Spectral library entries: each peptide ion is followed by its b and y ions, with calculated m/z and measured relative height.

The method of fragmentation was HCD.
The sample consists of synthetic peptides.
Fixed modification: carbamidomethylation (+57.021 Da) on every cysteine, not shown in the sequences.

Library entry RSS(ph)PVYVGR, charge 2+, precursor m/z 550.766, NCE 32
<peaks>
175.119 → 0.140 "y1+"
232.140 → 0.050 "y2+"
244.140 → 0.100 "b2+"
331.209 → 0.030 "y3+"
411.139 → 0.070 "b3+"
494.272 → 0.080 "y4+"
593.341 → 0.030 "y5+"
607.260 → 0.060 "b5+"
690.393 → 1.000 "y6+"
770.323 → 0.050 "b6+"
857.392 → 0.030 "y7+"
869.392 → 0.040 "b7+"
926.413 → 0.020 "b8+"
944.424 → 0.020 "y8+"
</peaks>

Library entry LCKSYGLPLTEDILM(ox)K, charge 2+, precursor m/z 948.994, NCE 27
<peaks>
147.113 → 0.040 "y1+"
274.122 → 0.250 "b2+"
294.148 → 0.130 "y2+"
402.217 → 0.110 "b3+"
407.232 → 0.100 "y3+"
489.249 → 0.170 "b4+"
520.316 → 0.090 "y4+"
635.343 → 0.070 "y5+"
652.312 → 0.110 "b5+"
689.340 → 0.040 "b12++"
709.334 → 0.150 "b6+"
764.386 → 0.040 "y6+"
802.424 → 0.010 "b14++"
812.437 → 0.340 "y14++"
822.418 → 0.550 "b7+"
865.434 → 0.090 "y7+"
875.941 → 0.030 "b15++"
892.452 → 0.180 "y15++"
919.471 → 0.010 "b8+"
978.518 → 0.040 "y8+"
1032.555 → 0.050 "b9+"
1075.570 → 1.000 "y9+"
1133.602 → 0.030 "b10+"
1188.654 → 0.100 "y10+"
1245.676 → 0.300 "y11+"
1262.645 → 0.020 "b11+"
1377.672 → 0.080 "b12+"
1408.739 → 0.170 "y12+"
1490.756 → 0.060 "b13+"
1495.771 → 0.270 "y13+"
1603.840 → 0.050 "b14+"
1623.866 → 0.050 "y14+"
1750.875 → 0.010 "b15+"
</peaks>

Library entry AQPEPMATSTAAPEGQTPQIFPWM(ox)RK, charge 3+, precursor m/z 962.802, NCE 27
<peaks>
200.103 → 1.000 "b2+"
426.198 → 0.100 "b4+"
609.826 → 0.200 "y9++"
660.350 → 0.067 "y10++"
733.381 → 0.433 "y5+"
752.890 → 0.067 "y12++"
865.938 → 0.367 "y14++"
880.450 → 0.333 "y6+"
901.456 → 0.200 "y15++"
936.975 → 0.200 "y16++"
987.499 → 0.133 "y17++"
993.534 → 0.067 "y7+"
1031.015 → 0.233 "y18++"
1081.539 → 0.167 "y19++"
1117.057 → 0.267 "y20++"
1182.577 → 0.033 "y21++"
1218.645 → 0.267 "y9+"
1231.104 → 0.600 "y22++"
1319.693 → 0.067 "y10+"
1344.151 → 0.367 "y24++"
1730.868 → 0.133 "y14+"
</peaks>

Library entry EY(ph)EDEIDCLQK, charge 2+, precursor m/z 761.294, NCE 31
<peaks>
147.113 → 0.310 "y1+"
275.171 → 0.250 "y2+"
373.080 → 0.270 "b2+"
388.255 → 0.190 "y3+"
502.122 → 0.050 "b3+"
548.286 → 0.390 "y4+"
663.313 → 1.000 "y5+"
776.397 → 0.690 "y6+"
905.440 → 0.320 "y7+"
1020.467 → 0.460 "y8+"
1149.509 → 0.340 "y9+"
1392.539 → 0.060 "y10+"
</peaks>

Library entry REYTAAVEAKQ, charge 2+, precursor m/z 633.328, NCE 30
<peaks>
147.076 → 0.700 "y1+"
275.171 → 0.340 "y2+"
346.208 → 0.250 "y3+"
346.672 → 0.040 "b6++"
396.206 → 0.090 "b7++"
460.727 → 0.130 "b8++"
475.251 → 0.110 "y4+"
496.246 → 0.050 "b9++"
550.262 → 0.040 "b4+"
621.299 → 0.100 "b5+"
692.336 → 0.310 "b6+"
791.405 → 0.460 "b7+"
920.447 → 0.920 "b8+"
991.484 → 1.000 "b9+"
1119.579 → 0.300 "b10+"
</peaks>

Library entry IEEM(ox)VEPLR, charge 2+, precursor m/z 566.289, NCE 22
<peaks>
175.119 → 0.130 "y1+"
243.134 → 1.000 "b2+"
288.203 → 0.020 "y2+"
372.177 → 0.230 "b3+"
380.705 → 0.050 "y6++"
385.256 → 0.980 "y3+"
445.226 → 0.950 "y7++"
509.747 → 0.250 "y8++"
514.298 → 0.650 "y4+"
519.212 → 0.200 "b4+"
613.367 → 0.400 "y5+"
618.280 → 0.200 "b5+"
747.323 → 0.200 "b6+"
760.402 → 0.260 "y6+"
889.445 → 0.730 "y7+"
957.460 → 0.030 "b8+"
1018.487 → 0.170 "y8+"
</peaks>

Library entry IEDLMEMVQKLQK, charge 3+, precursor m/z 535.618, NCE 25
<peaks>
147.113 → 0.020 "y1+"
243.134 → 0.220 "b2+"
275.171 → 0.020 "y2+"
358.161 → 0.060 "b3+"
388.255 → 0.020 "y3+"
437.763 → 0.030 "y7++"
502.284 → 0.030 "y8++"
516.350 → 0.020 "y4+"
567.804 → 0.120 "y9++"
624.346 → 0.100 "y10++"
644.409 → 0.040 "y5+"
681.860 → 1.000 "y11++"
731.328 → 0.010 "b6+"
743.477 → 0.030 "y6+"
746.381 → 0.700 "y12++"
862.369 → 0.010 "b7+"
874.518 → 0.030 "y7+"
1003.560 → 0.030 "y8+"
</peaks>